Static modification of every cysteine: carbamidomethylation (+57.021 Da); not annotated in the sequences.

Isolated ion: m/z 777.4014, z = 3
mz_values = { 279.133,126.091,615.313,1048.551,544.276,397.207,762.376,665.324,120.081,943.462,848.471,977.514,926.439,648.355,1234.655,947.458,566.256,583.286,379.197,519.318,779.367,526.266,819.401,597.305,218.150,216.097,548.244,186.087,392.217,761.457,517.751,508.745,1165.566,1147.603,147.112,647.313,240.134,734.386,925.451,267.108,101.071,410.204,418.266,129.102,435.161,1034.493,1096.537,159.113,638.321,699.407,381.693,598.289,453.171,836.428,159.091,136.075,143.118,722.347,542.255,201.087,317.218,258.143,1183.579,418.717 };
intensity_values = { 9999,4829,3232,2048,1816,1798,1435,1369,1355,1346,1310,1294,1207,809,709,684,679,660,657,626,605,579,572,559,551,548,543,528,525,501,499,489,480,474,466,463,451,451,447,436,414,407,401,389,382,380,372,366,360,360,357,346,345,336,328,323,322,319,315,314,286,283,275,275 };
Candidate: EHGELVGGFK(+42.01)SVAESLETTVAK
Confidence in the match: almost certain, 99%
Elemental formula: C102H164N26O36; Theoretical neutral mass: 2329.1802 Da; From protein: Protein GrpE (grpE, Q05562); Protein's organism: Streptomyces coelicolor; Precursor neutral mass: 2329.182 Da; Order taken from the database: G3-E4, S15-L16
Marked peaks:
120.081  imm(F)
126.091  imm(K(ac)-17)
129.102  y1-18
143.118  imm(K(ac))
147.112  y1
159.113  y3^2+
218.150  y2
240.134  int. SVA-18
258.143  int. SVA
267.108  b2
317.218  y3
418.266  y4
435.161  b4-18
453.171  b4
519.318  y5
548.244  b5-18
566.256  b5
583.286  b11-18^2+
647.313  b6-18
648.355  y6
665.324  b6
722.347  b7
734.386  y21^3+
779.367  b8
848.471  y8
926.439  b9
977.514  y9
1048.551  y10
1096.537  b10
1165.566  b11-18
1183.579  b11
1234.655  y12

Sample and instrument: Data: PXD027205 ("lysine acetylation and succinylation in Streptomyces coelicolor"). The material is from Streptomyces coelicolor. Sample conditions: strain: M145; material: mycelium cells; medium: TSB with 50 mM glucose; time: log phase, 2 days. Proteolysis: trypsin. These are HCD spectra acquired on Q Exactive HF-X.